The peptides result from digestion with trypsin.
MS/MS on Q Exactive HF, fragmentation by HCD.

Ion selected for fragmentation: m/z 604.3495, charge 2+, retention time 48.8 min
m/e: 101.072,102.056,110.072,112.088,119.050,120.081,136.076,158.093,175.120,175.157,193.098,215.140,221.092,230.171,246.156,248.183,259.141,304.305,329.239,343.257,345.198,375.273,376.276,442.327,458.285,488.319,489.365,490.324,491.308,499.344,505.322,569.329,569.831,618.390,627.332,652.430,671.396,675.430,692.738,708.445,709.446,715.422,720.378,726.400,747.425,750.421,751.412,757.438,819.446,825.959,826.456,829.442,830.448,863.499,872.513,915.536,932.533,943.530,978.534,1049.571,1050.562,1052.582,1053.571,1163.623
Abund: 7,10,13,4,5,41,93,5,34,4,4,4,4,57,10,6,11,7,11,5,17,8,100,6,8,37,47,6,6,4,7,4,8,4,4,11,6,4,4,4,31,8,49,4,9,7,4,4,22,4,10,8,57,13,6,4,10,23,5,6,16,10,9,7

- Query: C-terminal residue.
  The residue is arginine (R).

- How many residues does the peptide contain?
  A total of 8 residues.

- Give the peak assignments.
    175.120 y1
  488.319 y4
  750.421 y6
  863.499 y7
  345.198 b1
  458.285 b2
  720.378 b4
  819.446 b5
  932.533 b6
  158.093 y1-NH3
  259.141 y2-NH3
  112.088 immonium R-NH3
  120.081 immonium F
  230.171 intact tag

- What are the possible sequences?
  1) [TMT6plex]-DIFDVLTR (0.99)

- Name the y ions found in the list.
  y1, y4, y6 and y7.